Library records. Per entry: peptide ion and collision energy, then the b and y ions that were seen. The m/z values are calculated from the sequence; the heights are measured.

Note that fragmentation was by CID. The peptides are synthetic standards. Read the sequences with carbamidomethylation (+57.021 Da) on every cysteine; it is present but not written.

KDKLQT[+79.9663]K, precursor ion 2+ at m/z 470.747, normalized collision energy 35
147.113 Th, 16 = y1
243.158 Th, 31 = b4^2+
244.129 Th, 52 = b2
307.187 Th, 2 = b5^2+
328.127 Th, 14 = y2
349.186 Th, 13 = y5^2+
372.224 Th, 23 = b3
406.699 Th, 26 = y6^2+
456.185 Th, 27 = y3
485.308 Th, 13 = b4
569.269 Th, 19 = y4
613.367 Th, 59 = b5
697.364 Th, 100 = y5
794.381 Th, 30 = b6
812.391 Th, 96 = y6

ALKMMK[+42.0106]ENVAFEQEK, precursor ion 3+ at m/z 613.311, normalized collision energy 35
276.155 Th, 2 = y2
313.223 Th, 2 = b3
340.666 Th, 4 = y5^2+
373.209 Th, 2 = b6^2+
376.185 Th, 5 = y6^2+
404.214 Th, 3 = y3
425.719 Th, 3 = y7^2+
437.730 Th, 2 = b7^2+
482.740 Th, 2 = y8^2+
494.751 Th, 14 = b8^2+
533.257 Th, 15 = y4
544.286 Th, 100 = b9^2+
547.262 Th, 12 = y9^2+
575.304 Th, 4 = b5
579.804 Th, 22 = b10^2+
632.314 Th, 6 = y10^2+
653.338 Th, 7 = b11^2+
680.325 Th, 51 = y5
717.860 Th, 5 = b12^2+
745.410 Th, 3 = b6
751.362 Th, 100 = y6
763.355 Th, 9 = y12^2+
781.889 Th, 3 = b13^2+
827.402 Th, 7 = y13^2+
846.410 Th, 10 = b14^2+
850.430 Th, 5 = y7
874.453 Th, 3 = b7
883.944 Th, 1 = y14^2+
964.473 Th, 2 = y8
988.495 Th, 4 = b8
1087.564 Th, 3 = b9
1093.516 Th, 1 = y9
1158.601 Th, 1 = b10

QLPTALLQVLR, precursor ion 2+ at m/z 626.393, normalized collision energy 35
242.150 Th, 23 = b2
288.203 Th, 10 = y2
339.203 Th, 2 = b3
387.271 Th, 12 = y3
505.821 Th, 88 = y9^2+
511.287 Th, 3 = b5
515.330 Th, 30 = y4
562.364 Th, 3 = y10^2+
737.456 Th, 5 = b7
741.498 Th, 21 = y6
812.535 Th, 6 = y7
865.514 Th, 2 = b8
913.583 Th, 2 = y8
964.583 Th, 2 = b9
1010.636 Th, 100 = y9
1077.667 Th, 4 = b10

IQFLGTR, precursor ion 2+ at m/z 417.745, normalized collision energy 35
242.150 Th, 39 = b2
333.188 Th, 10 = y3
361.203 Th, 4 = y6^2+
389.218 Th, 10 = b3
446.272 Th, 12 = y4
502.302 Th, 5 = b4
593.341 Th, 100 = y5
721.399 Th, 4 = y6

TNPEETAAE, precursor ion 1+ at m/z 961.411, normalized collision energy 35
520.225 Th, 1 = y5
571.236 Th, 8 = b5
672.284 Th, 17 = b6
743.321 Th, 76 = b7
746.320 Th, 63 = y7
814.358 Th, 100 = b8

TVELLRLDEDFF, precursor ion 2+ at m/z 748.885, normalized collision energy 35
313.155 Th, 12 = y2
330.166 Th, 3 = b3
356.721 Th, 6 = b6^2+
413.263 Th, 2 = b7^2+
428.182 Th, 4 = y3
443.250 Th, 5 = b4
470.777 Th, 22 = b8^2+
471.222 Th, 4 = y7^2+
527.764 Th, 3 = y8^2+
535.298 Th, 3 = b9^2+
556.334 Th, 5 = b5
557.224 Th, 13 = y4
584.306 Th, 12 = y9^2+
592.812 Th, 29 = b10^2+
648.827 Th, 12 = y10^2+
666.346 Th, 100 = b11^2+
672.251 Th, 8 = y5
698.361 Th, 3 = y11^2+
712.435 Th, 23 = b6
785.335 Th, 12 = y6
825.519 Th, 17 = b7
940.546 Th, 28 = b8
941.436 Th, 26 = y7
1054.520 Th, 10 = y8
1069.589 Th, 34 = b9
1167.604 Th, 5 = y9
1184.616 Th, 49 = b10
1296.647 Th, 14 = y10
1331.684 Th, 17 = b11

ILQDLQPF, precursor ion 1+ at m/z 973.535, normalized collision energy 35
355.234 Th, 3 = b3
391.198 Th, 4 = y3
470.261 Th, 20 = b4
583.345 Th, 39 = b5
711.404 Th, 100 = b6
747.367 Th, 3 = y6
808.456 Th, 3 = b7

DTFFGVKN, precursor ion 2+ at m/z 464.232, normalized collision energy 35
133.061 Th, 8 = y1
217.082 Th, 32 = b2
261.156 Th, 68 = y2
282.661 Th, 1 = y5^2+
356.195 Th, 28 = y6^2+
360.224 Th, 11 = y3
364.150 Th, 27 = b3
398.205 Th, 7 = b7^2+
406.719 Th, 5 = y7^2+
417.246 Th, 85 = y4
511.219 Th, 28 = b4
564.314 Th, 90 = y5
568.240 Th, 11 = b5
667.309 Th, 100 = b6
711.382 Th, 86 = y6
795.404 Th, 40 = b7

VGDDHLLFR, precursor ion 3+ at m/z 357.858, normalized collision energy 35
157.097 Th, 2 = b2
319.151 Th, 2 = b6^2+
322.187 Th, 2 = y2
343.211 Th, 2 = y5^2+
400.724 Th, 5 = y6^2+
435.271 Th, 3 = y3
449.227 Th, 1 = b8^2+
458.238 Th, 17 = y7^2+
486.749 Th, 100 = y8^2+
524.210 Th, 1 = b5
548.355 Th, 1 = y4